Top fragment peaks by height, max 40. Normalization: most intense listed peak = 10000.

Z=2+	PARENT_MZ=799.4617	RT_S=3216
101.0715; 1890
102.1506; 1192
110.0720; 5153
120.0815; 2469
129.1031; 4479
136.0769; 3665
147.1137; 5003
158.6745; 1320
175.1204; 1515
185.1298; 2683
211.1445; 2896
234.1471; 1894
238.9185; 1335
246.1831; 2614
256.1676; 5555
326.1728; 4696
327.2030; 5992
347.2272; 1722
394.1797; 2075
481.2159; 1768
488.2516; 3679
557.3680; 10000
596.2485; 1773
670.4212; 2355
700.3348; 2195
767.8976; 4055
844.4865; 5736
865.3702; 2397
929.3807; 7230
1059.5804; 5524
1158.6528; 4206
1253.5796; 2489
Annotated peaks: 327.20 b4; 844.49 y8; 256.17 b3; 1059.58 y10; 147.11 y1; 129.10 y1-H2O; 1158.65 y11; 185.13 b2; 234.15 y2; 101.07 immonium Q; 347.23 y3
Possible identities:
  LAAAIVSQPADTLLSK (99%)
Elemental formula: C71H124N18O23
Monoisotopic mass: 1596.9087 Da
Share of listed intensity explained: 40%
Bonds covered: 9 of 15
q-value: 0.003
Organism: Saccharomyces cerevisiae
Order not fixed by the main ion series: L1-A2, S7-Q8, P9-L13

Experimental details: The origin of the sample is Saccharomyces cerevisiae. Sample details: material: mitochondria; genotype: wild type; method: Orbitrap Exploris 480, DDA positive mode. The proteins were cleaved with trypsin. Ion dissociation was performed by HCD.